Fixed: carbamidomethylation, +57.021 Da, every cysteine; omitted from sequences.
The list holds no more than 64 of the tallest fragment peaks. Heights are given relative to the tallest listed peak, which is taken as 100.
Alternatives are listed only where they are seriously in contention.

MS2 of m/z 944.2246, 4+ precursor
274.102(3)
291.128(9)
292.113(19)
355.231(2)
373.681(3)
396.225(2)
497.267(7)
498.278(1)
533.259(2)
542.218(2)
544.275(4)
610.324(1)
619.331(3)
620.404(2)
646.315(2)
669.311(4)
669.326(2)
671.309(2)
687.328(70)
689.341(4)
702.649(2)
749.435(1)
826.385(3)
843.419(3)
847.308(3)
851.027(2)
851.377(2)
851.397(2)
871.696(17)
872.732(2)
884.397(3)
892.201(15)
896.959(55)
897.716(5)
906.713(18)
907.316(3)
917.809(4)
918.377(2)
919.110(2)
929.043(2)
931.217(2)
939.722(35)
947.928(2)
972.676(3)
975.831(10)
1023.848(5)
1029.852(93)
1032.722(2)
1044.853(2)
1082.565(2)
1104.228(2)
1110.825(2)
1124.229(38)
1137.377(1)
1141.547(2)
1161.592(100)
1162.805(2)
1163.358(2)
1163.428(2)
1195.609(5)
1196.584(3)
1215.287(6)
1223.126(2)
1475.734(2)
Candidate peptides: unknown
Neutral mass: 3772.869 Da

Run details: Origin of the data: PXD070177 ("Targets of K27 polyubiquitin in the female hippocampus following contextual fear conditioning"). The sample derives from Rattus norvegicus. Sample details: strain: Sprague-Dawley; material: dorsal hippocampus CA1; extract: K27 polyubiquitin immunoprecipitation; sex: female. Enzymatic digestion was performed using trypsin. MS used: Bruker Daltonics timsTOF series.